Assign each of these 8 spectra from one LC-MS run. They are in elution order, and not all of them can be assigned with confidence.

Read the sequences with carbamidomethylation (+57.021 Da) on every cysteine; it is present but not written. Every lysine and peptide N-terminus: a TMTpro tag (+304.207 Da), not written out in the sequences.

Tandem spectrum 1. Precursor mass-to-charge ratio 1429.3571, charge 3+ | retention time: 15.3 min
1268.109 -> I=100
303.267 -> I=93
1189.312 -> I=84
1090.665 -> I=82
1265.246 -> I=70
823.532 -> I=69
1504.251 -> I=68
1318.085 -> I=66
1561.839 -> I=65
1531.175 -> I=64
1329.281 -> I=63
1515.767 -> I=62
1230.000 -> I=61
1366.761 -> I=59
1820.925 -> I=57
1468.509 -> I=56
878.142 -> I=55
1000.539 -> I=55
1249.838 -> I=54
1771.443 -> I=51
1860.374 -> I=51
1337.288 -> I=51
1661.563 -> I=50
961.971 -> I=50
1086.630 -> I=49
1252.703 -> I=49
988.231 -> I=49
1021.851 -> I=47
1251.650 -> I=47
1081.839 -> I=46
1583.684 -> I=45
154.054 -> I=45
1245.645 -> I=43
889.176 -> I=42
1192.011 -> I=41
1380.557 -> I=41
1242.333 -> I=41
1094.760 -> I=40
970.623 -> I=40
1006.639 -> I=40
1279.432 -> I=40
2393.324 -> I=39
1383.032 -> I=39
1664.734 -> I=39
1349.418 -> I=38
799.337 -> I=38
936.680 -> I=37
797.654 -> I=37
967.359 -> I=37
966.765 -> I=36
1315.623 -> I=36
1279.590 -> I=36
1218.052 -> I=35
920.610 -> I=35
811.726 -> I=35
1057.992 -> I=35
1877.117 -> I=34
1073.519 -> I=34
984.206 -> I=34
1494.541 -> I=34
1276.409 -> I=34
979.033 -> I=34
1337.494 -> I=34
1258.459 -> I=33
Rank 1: no peptide assigned
Neutral mass: 4285.049 Da

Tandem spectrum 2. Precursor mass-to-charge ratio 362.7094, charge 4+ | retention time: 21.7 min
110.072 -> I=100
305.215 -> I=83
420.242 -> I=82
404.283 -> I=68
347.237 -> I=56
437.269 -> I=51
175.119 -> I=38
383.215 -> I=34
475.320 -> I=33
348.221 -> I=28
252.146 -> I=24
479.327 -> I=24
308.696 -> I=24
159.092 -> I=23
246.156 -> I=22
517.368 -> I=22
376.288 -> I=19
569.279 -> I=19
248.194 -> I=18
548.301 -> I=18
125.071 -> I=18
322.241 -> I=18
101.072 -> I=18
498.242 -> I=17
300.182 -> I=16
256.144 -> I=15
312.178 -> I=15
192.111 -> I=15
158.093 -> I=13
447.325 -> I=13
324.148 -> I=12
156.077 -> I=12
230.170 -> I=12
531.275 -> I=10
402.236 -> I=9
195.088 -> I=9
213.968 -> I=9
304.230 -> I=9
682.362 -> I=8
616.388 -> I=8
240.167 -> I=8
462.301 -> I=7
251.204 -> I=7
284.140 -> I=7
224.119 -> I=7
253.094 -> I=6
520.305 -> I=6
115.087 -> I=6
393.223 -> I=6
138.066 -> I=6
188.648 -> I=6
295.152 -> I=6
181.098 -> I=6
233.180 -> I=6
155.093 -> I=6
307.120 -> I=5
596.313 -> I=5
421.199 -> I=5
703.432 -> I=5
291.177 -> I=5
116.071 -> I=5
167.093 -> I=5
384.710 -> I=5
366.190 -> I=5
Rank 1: unidentified
Neutral mass: 1446.808 Da

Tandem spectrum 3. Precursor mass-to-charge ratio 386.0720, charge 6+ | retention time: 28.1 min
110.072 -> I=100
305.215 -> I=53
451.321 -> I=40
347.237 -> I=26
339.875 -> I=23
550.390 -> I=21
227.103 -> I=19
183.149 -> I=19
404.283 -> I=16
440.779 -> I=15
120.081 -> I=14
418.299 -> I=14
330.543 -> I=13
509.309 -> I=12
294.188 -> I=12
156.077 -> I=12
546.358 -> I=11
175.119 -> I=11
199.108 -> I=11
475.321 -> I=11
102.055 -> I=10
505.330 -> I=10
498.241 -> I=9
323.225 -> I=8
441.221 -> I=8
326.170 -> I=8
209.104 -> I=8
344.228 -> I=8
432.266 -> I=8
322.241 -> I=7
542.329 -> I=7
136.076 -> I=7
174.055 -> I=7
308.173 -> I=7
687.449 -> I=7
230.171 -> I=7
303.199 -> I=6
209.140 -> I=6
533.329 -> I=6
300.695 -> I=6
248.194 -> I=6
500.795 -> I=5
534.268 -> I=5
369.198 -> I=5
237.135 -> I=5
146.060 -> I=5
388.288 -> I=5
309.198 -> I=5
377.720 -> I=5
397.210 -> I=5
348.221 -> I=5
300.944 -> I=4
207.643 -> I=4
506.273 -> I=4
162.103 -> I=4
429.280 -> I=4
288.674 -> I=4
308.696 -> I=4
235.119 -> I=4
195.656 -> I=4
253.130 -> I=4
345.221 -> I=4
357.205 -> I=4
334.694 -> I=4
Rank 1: unidentified
Neutral mass: 2310.388 Da

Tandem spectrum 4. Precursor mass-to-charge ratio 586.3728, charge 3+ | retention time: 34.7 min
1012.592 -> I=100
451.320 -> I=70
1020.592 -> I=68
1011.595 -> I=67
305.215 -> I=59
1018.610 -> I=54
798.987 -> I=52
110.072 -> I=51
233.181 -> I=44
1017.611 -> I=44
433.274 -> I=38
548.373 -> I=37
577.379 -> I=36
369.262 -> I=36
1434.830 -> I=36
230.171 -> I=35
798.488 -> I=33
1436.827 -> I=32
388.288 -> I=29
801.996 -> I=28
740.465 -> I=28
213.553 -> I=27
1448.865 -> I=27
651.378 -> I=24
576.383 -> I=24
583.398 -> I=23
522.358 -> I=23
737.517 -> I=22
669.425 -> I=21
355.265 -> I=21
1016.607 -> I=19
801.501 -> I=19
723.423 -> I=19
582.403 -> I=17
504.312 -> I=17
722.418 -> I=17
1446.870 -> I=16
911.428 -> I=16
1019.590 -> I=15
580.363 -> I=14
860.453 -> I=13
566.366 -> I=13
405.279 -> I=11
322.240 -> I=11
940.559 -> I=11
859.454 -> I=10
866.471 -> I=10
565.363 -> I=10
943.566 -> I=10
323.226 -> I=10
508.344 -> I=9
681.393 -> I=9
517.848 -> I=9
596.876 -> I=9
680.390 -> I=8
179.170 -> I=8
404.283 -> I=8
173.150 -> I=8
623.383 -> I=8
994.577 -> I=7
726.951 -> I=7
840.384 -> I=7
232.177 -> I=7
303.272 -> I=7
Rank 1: unknown
Neutral mass: 1756.097 Da

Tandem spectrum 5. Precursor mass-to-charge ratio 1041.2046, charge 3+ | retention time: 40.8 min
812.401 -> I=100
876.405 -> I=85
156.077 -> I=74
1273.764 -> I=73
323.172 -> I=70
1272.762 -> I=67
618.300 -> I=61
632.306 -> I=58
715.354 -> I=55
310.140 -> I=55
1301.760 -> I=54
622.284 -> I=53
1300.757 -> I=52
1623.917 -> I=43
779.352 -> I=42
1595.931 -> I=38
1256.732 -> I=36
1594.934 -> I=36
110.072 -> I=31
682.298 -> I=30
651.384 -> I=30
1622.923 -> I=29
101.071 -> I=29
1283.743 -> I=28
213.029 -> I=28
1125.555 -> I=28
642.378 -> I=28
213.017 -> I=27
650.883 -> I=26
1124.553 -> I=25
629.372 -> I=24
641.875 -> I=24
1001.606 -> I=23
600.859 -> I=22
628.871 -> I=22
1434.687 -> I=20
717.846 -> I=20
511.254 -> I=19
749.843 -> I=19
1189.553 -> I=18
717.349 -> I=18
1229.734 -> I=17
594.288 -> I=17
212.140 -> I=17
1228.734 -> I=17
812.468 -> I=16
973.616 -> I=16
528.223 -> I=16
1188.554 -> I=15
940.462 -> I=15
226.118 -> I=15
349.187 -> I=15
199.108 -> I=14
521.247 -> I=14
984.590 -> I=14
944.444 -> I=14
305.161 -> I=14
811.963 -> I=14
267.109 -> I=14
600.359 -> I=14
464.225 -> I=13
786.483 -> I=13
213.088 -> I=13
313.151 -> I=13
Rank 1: none found
Neutral mass: 3120.592 Da

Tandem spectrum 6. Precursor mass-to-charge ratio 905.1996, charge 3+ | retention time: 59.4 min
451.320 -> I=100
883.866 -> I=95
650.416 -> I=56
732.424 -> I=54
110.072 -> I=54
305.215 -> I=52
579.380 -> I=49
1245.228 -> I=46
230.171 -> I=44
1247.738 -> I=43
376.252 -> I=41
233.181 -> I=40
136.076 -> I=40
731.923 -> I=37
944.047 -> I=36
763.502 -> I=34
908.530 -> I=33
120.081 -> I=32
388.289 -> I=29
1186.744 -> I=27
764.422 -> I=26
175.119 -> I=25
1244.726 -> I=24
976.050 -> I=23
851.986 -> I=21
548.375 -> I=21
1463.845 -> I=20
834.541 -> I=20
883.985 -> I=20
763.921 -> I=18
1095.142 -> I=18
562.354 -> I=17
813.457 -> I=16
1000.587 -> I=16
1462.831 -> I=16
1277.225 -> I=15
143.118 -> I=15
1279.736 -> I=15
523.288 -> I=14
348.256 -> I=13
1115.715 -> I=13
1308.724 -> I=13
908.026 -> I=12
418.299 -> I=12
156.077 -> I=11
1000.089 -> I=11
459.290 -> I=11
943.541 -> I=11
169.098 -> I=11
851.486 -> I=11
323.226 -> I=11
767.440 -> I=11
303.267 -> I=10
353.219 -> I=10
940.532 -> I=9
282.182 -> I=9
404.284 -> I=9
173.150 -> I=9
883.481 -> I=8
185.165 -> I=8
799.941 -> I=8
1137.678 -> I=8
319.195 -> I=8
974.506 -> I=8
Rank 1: no reliable match
Neutral mass: 2712.577 Da

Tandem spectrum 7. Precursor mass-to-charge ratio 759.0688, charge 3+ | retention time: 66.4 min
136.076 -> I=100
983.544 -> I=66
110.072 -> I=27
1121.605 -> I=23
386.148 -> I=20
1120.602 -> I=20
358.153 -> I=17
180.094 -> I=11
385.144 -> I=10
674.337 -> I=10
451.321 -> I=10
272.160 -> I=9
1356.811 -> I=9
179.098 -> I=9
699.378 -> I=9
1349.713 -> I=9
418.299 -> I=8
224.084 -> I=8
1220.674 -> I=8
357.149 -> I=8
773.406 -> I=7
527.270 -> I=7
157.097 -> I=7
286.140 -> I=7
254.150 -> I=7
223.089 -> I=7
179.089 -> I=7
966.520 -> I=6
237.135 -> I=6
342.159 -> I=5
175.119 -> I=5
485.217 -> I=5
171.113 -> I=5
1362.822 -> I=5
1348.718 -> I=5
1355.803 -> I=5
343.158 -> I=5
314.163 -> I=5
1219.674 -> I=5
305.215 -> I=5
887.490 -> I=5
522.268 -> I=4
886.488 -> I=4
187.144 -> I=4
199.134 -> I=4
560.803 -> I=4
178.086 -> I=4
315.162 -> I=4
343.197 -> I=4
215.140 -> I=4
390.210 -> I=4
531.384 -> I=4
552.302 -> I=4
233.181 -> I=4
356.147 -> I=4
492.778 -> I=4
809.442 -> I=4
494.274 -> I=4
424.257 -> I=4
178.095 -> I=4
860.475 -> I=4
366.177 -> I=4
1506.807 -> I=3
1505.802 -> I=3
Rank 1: none found
Neutral mass: 2274.185 Da

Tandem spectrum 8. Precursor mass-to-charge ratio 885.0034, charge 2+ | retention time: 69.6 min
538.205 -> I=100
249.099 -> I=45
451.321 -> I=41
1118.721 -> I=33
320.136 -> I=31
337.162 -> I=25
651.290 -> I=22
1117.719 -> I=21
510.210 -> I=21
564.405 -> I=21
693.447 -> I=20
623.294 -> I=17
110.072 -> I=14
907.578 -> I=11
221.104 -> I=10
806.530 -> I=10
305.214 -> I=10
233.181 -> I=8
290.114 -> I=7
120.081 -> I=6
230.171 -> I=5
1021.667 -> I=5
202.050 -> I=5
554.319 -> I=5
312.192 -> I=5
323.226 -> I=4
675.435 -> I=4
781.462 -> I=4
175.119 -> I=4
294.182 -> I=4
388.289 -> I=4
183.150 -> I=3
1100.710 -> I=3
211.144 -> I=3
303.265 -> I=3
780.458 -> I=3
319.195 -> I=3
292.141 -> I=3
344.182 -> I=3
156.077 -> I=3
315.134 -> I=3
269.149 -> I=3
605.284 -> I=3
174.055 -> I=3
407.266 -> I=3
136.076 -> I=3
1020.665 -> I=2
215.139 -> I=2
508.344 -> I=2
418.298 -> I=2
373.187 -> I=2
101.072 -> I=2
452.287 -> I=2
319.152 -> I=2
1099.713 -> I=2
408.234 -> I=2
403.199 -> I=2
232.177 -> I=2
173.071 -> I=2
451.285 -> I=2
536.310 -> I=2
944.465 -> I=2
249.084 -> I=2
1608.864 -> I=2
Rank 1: unassigned
Neutral mass: 1767.992 Da

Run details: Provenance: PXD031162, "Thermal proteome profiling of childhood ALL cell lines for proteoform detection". Organism: Homo sapiens. Experimental condition: material: cells; health: childhood B cell precursor acute lymphoblastic leukemia; extract: soluble protein after heat treatment; fraction: 55. The proteins were cleaved with trypsin. The instrument was Q Exactive HF, and the fragmentation method was HCD.